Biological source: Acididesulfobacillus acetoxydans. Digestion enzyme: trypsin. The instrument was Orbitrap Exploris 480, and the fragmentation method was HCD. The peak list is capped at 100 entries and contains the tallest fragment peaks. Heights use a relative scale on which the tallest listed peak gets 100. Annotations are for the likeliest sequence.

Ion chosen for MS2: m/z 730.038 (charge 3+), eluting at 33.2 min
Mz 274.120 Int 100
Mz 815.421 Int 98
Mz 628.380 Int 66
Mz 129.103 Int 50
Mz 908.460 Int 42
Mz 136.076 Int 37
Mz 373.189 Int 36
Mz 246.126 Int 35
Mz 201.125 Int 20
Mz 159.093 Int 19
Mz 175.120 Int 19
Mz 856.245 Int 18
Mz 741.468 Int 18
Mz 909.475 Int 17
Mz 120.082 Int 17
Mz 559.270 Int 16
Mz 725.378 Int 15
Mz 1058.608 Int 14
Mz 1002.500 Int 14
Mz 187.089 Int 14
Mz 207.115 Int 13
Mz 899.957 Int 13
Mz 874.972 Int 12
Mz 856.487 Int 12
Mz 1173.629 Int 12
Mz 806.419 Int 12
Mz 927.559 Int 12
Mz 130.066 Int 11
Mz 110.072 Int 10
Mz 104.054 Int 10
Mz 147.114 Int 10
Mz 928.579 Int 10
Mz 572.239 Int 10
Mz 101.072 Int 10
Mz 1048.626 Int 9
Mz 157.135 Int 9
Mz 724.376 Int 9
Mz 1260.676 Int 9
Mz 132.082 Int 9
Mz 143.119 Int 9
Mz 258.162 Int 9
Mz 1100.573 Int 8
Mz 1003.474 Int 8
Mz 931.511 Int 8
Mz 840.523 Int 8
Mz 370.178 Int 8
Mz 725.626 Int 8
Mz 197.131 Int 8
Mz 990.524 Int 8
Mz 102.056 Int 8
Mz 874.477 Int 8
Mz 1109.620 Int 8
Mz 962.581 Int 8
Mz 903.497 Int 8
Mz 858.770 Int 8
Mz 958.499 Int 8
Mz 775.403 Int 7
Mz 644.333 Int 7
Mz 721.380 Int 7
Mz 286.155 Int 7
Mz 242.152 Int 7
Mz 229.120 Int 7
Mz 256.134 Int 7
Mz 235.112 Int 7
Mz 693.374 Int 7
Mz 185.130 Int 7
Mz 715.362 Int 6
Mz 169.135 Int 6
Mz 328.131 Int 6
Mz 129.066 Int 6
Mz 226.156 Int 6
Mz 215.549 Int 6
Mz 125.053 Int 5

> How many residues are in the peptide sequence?
Length: 19 residues.

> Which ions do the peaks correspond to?
y_1 +R (175.120), y_5 (628.380), y_6 +I (741.468), y_8 +SV (927.559), y_9 +M (1058.608), y_10 +D (1173.629), y_11 +S (1260.676), y_15++ (815.421), y_16++ +W (908.460), b_2 +SW (274.120), b_3 +V (373.189), b_4 +W (559.270), y_15-H2O++ (806.419), y_16-NH3++ (899.957), a_2 (246.126), internal EV-CO (201.125), internal EV (229.120), internal WV-CO (258.162), internal WV (286.155), imm E (102.056), imm M (104.054), imm W (159.093)

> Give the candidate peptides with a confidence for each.
- SWVWPGNTSDMSVIPEVKR (99%)